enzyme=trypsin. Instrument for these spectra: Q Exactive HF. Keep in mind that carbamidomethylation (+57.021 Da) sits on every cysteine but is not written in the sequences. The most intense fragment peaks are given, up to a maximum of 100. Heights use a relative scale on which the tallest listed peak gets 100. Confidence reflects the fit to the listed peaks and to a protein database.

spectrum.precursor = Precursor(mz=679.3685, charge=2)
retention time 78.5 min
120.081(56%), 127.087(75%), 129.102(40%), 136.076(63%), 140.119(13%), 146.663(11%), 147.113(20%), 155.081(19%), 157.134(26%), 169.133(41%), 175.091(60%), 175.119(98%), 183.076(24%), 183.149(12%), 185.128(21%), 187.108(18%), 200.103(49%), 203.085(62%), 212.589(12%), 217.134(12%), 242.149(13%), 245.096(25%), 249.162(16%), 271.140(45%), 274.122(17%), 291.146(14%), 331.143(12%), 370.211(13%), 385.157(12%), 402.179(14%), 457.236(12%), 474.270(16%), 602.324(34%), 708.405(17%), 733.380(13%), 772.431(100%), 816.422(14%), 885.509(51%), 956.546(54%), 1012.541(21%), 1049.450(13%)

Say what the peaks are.
y1 at 175.119 | y4 at 474.270 | y5 at 602.324 | y7 at 772.431 | y8 at 885.509 | y9 at 956.546 | b2 at 203.085 | b3 at 274.122 | b4 at 402.179 | y4-17 at 457.236 | b4-17 at 385.157 | a2 at 175.091 | int AI-28 at 157.134 | int AI at 185.128 | int AQ at 200.103 | int IQ at 242.149 | int AQA at 271.140 | int MAQ at 331.143 | int QAIG at 370.211

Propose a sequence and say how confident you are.
AMAQAIGIQALDR
Reliability: 99%